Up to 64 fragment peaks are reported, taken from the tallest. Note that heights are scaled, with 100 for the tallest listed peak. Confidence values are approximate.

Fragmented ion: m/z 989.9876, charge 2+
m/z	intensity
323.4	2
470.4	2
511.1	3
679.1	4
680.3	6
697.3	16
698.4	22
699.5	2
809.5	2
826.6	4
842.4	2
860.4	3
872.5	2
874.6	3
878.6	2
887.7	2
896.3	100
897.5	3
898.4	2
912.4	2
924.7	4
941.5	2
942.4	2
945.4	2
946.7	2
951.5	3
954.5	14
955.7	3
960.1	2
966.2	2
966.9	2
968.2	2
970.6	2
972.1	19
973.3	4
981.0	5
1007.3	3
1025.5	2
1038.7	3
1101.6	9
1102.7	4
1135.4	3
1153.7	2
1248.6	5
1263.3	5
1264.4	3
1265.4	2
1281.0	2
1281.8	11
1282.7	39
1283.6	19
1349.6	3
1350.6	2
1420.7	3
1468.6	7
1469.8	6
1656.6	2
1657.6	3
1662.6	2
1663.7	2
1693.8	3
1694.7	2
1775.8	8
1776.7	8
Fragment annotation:
  951.5 y_8
  1038.7 y_9
  1282.7 y_11
  1468.6 y_12
  1693.8 y_14
  896.3 y_15++
  924.7 y_16++
  511.1 b_5
  697.3 b_6
  1420.7 b_12
  1775.8 b_15
  679.1 b_6-H2O
  680.3 b_6-NH3
  1101.6 a_10
  981.0 p-H2O++
  1283.6 y_11 13C
  1694.7 y_14 13C
  1776.7 b_15 13C
Proposed sequence: MGPPQWPFSTQYELIGK (almost certain)
Mods: none | Calculated mass: 1977.9659 Da | Error: -2.6 ppm | Matched intensity: 58% | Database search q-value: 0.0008 | Protein: Altered inheritance of mitochondria protein 46, mitochondrial (AIM46, P38885) | Precursor neutral mass: 1977.961 Da | Residues the ladder does not order: P4-Q5, P7-F8, T10-Y12, E13-I15, G16-K17

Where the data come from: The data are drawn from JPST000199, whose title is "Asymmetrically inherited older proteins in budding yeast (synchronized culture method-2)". The sample originates from Saccharomyces cerevisiae. The sample: run type: fraction series; material: daughter cells; time: one synchronized cell cycle from virgin G1 cells; fraction: 11. Proteins were cut into peptides with trypsin. The instrument was LTQ Orbitrap. Expect fragment mass errors of up to 0.5 m/z.